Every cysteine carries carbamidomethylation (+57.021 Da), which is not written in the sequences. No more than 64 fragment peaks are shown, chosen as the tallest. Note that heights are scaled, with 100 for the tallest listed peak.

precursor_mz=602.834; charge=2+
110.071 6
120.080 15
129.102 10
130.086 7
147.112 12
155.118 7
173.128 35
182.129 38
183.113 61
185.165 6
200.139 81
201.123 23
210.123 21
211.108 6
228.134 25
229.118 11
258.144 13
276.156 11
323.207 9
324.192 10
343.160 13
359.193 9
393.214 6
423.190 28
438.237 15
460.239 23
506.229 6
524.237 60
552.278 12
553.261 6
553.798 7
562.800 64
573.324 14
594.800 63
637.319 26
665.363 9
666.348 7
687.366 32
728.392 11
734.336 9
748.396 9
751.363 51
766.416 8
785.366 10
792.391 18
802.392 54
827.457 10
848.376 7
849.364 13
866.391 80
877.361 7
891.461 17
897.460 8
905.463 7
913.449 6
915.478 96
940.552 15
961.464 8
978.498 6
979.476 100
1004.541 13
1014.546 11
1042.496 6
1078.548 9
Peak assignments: 147.112 y1, 792.391 y7, 891.461 y8, 1004.541 y9, 201.123 b2, 129.102 y1-H2O, 130.086 y1-NH3, 200.139 y2-H2O, 728.392 y7-CH4SO, 827.457 y8-CH4SO, 183.113 b2-H2O, 173.128 a2
Leading candidate: TVIVNM(+15.99)VDVAK, probability 0.90
Formula: C52H93N13O17S; Calculated mass: 1203.6533 Da; Matched intensity: 21%; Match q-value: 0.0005; Order taken from the database: T1-V2, N5-A10
Apparently also in the isolation window: QVLDNLTM(+15.99)EK [z=2] - 228.134 b2, 276.156 y2, 423.190 y3, 524.237 y4, 637.319 y5, 751.363 y6, 866.391 y7, 979.476 y8, 1078.548 y9

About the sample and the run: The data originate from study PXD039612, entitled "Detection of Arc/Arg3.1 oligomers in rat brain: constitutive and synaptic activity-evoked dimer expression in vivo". In terms of species, the sample is from Rattus norvegicus. Digested with trypsin. For these measurements the instrument was Orbitrap Exploris 480 and fragmentation was done by HCD.